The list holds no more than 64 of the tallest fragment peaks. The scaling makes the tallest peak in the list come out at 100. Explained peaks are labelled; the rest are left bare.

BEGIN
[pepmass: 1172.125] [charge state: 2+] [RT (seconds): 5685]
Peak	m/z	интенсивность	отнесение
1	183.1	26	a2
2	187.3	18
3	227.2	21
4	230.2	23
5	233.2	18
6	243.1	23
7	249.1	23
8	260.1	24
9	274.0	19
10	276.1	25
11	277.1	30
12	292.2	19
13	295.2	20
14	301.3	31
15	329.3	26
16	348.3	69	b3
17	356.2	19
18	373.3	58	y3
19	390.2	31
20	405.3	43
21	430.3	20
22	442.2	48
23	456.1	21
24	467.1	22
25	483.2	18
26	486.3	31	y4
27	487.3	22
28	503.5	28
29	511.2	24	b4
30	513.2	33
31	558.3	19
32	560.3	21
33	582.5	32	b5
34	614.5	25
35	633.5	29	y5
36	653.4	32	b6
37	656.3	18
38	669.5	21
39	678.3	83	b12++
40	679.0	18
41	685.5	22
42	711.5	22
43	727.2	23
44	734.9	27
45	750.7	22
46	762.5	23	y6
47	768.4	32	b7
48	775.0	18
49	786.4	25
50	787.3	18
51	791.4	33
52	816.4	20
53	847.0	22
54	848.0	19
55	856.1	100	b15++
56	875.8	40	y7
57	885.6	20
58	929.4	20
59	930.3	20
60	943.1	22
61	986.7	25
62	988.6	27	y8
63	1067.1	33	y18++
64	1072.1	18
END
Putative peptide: PLHYAADC[+57.0215]GQLEILEFLLLK
Est. probability: 0.99
Other contenders: n/a
Modified residues: carbamidomethylation on C8
Molecular formula: C109H171N25O30S
Calculated monoisotopic mass: 2342.2344 Da
Explained intensity: 36%
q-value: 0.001
Protein: Myotrophin (Mtpn, P62774)
Species: Mus musculus
Measured neutral mass: 2342.235 Da

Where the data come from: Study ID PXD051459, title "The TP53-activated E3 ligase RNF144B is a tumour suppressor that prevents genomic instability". The sample originates from Mus musculus. Recorded for this sample: material: oncogene-expressing (E1A, HRas G12V) mouse embryonic fibroblasts; genotype: Rnf144b knockdown (shRNA); medium: DMEM with 10% FBS. Digested with trypsin. The fragmentation method was HCD, and the measurements were made on Orbitrap Eclipse. Fragment masses are of low resolution, good to about 0.5 m/z.